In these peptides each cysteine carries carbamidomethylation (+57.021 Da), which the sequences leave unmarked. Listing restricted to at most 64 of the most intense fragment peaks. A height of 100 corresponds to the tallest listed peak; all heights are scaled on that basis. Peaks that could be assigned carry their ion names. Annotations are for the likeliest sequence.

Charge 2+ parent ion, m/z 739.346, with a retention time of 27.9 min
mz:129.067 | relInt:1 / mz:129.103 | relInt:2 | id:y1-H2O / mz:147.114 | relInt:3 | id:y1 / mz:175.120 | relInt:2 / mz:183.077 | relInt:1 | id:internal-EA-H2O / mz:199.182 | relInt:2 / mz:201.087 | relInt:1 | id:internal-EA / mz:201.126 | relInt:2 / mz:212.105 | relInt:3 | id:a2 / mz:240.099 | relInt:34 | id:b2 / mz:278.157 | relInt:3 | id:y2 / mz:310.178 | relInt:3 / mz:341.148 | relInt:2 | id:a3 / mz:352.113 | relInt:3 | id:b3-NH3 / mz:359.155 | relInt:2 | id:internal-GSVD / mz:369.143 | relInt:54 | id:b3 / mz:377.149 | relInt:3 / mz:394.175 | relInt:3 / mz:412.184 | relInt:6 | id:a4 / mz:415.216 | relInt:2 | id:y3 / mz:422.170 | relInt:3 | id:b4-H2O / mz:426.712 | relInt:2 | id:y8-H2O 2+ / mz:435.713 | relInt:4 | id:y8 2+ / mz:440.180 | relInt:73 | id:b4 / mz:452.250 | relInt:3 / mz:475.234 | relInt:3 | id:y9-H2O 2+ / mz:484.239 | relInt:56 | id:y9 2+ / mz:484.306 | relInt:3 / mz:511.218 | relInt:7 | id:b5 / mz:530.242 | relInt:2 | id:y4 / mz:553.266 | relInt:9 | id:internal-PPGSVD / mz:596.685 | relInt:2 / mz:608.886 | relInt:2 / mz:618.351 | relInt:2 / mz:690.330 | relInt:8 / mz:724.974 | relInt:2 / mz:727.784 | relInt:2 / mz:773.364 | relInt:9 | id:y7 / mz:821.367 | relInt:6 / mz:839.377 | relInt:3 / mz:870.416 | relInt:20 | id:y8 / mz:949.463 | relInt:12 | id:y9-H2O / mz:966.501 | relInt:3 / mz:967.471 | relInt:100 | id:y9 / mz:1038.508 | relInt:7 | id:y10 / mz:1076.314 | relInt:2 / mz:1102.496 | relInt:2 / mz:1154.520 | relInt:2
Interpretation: (-17.03)-QQEAAPPGSVDHMK, probability 0.99
Formula: C62H96N18O22S
Matched intensity: 88%
Backbone bonds with an ion: 10 of 13
Protein match: Cingulin (CGN, Q9P2M7)
Residues: 302-315
Protein's organism: Homo sapiens
Stretches of unproven order: Q1-Q2, G8-V10

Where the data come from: The sample material stems from Homo sapiens. Ions fragmented via HCD.